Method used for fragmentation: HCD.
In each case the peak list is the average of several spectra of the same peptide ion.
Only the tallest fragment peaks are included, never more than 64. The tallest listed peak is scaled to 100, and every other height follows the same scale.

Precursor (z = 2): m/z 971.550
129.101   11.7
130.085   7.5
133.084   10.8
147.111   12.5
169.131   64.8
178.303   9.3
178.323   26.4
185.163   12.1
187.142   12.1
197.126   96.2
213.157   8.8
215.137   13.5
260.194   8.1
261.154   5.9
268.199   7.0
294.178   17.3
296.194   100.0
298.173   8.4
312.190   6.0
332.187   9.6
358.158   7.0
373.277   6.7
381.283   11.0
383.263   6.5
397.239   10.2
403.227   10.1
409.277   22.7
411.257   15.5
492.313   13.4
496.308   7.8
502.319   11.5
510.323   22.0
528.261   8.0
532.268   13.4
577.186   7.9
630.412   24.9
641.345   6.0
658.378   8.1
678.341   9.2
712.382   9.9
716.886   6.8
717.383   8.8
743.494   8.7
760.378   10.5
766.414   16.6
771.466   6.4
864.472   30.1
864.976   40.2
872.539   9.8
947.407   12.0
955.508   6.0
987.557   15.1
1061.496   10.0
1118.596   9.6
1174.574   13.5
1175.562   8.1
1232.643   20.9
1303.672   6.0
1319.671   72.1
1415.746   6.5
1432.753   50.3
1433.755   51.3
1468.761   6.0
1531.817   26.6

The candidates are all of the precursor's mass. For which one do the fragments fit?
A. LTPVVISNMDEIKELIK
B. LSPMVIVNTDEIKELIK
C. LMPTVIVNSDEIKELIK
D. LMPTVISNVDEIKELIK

A, LTPVVISNMDEIKELIK. b and y ion matches: 21 for A, 11 for B, 9 for C and 9 for D.

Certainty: confident, 99%
Peak identities:
296.194 → internal PVV
197.126 → b2-H2O
1319.671 → y11
1433.755 → y12 13C
1432.753 → y12
864.976 → y15++ 13C
864.472 → y15++
1531.817 → y13
630.412 → y5
409.277 → internal PVVI
510.323 → b5
1232.643 → y10
294.178 → b3-H2O
766.414 → y13++
411.257 → b4
987.557 → y8
215.137 → b2
492.313 → b5-H2O
147.111 → y1
187.142 → a2
185.163 → internal VI-CO
129.101 → y1-H2O
502.319 → y4
397.239 → internal TPVV
872.539 → y7
1118.596 → y9
717.383 → y12++ 13C
213.157 → internal VI
743.494 → y6
298.173 → internal TPV
260.194 → y2
496.308 → internal PVVIS
130.085 → y1-NH3
358.158 → internal DEI
716.886 → y12++
373.277 → y3
383.263 → a4
1415.746 → y12-NH3
955.508 → b9
312.190 → b3